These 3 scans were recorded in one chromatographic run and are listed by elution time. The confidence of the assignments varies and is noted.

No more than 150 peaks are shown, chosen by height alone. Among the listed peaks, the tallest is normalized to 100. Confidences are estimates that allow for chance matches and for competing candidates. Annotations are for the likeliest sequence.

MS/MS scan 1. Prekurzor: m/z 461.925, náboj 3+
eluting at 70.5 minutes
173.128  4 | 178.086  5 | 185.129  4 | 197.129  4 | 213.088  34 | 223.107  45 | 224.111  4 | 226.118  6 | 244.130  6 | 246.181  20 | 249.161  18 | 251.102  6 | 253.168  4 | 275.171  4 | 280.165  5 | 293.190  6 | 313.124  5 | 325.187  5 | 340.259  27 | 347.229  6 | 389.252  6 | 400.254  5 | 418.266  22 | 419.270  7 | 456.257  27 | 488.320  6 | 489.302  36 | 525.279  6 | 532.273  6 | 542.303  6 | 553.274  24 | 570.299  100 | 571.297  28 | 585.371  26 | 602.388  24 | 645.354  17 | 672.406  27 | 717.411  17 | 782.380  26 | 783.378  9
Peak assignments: none made
Top candidate: unidentified

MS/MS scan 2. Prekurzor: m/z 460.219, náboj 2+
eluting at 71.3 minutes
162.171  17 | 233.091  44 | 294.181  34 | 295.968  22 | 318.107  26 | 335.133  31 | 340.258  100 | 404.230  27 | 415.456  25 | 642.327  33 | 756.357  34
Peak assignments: 294.181 = y2 +FK, 642.327 = y5 +GYQ, 756.357 = y6 +N, 335.133 = b3 +YNG, 404.230 = y3-H2O, 318.107 = b3-NH3
Top candidate: YNGYQFK, probability 90%
Residues whose order the peaks leave open: Y4-Q5, F6-K7

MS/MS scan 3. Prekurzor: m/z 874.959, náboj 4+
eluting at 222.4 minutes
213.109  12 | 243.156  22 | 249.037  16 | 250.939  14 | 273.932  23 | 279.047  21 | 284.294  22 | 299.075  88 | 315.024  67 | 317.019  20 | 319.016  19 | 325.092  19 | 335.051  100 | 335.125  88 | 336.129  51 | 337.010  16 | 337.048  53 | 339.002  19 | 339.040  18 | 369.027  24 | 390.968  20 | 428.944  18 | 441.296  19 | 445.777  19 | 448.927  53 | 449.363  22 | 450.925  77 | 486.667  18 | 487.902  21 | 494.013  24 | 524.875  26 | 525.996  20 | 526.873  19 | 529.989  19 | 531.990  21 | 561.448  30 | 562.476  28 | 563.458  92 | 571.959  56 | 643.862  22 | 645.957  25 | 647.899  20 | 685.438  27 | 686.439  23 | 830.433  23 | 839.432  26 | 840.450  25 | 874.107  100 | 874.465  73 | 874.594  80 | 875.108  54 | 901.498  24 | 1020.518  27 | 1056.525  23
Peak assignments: none made
Top candidate: no peptide assigned

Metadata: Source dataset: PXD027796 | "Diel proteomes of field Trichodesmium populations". Conditions of this sample: organism: Trichodesmium; material: colonies of mixed morphology; setting: open ocean surface, subtropical Atlantic; extract: SDS protein extract, tryptic digest. Protein cleavage by trypsin. The spectra were recorded on Q Exactive HF.